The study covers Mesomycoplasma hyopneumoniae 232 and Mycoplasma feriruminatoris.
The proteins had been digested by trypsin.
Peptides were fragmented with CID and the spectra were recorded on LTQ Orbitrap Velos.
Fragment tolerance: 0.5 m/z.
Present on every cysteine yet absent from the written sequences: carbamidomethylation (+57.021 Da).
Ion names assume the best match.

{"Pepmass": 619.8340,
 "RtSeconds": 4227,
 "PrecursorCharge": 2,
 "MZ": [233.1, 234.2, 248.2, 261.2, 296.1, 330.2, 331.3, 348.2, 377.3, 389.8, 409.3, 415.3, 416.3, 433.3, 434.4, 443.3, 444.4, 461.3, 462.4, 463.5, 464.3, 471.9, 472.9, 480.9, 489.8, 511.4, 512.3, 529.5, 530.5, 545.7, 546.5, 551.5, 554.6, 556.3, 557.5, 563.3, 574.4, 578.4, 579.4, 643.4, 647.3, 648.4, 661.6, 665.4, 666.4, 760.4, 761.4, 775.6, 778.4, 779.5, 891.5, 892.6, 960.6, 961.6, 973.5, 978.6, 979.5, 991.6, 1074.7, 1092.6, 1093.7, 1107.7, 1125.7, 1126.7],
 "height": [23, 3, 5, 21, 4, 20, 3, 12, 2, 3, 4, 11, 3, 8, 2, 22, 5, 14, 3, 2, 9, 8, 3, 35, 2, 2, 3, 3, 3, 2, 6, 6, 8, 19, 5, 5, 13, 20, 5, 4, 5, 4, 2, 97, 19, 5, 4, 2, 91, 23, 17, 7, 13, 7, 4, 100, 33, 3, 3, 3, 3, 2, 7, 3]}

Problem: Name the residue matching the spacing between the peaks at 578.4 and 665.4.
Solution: They sit 87.0 apart, and that matches serine (S) (residue mass 87.0).

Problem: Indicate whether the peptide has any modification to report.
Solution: No, none to report.

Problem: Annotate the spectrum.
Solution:
978.6 y9
665.4 y6
778.4 y7
480.9 y9-H2O^2
979.5 y9 iso1
779.5 y7 iso1
233.1 a2
443.3 b4-H2O
261.2 b2
578.4 y5
330.2 b3-H2O
666.4 y6 iso1
556.3 b5-H2O
891.5 y8
461.3 b4
574.4 b5
960.6 y9-H2O
348.2 b3
464.3 y4
433.3 a4
892.6 y8 iso1
1125.7 y10
546.5 a5
563.3 y10^2
248.2 y2
647.3 y6-H2O
579.4 y5 iso1
444.4 b4-H2O iso1
760.4 y7-H2O
557.5 b5-H2O iso1
973.5 b9-H2O
643.4 b6-H2O
991.6 b9
1126.7 y10 iso1
389.8 y7^2
462.4 b4 iso1
1092.6 b10
1074.7 b10-H2O
775.6 b7
1107.7 y10-H2O
377.3 y3

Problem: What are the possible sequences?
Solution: IFSILSNSETK
P(correct): 99%

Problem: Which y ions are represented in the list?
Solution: y2, y3, y4, y5, y6, y7, y8, y9 and y10.

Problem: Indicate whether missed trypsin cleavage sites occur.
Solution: No.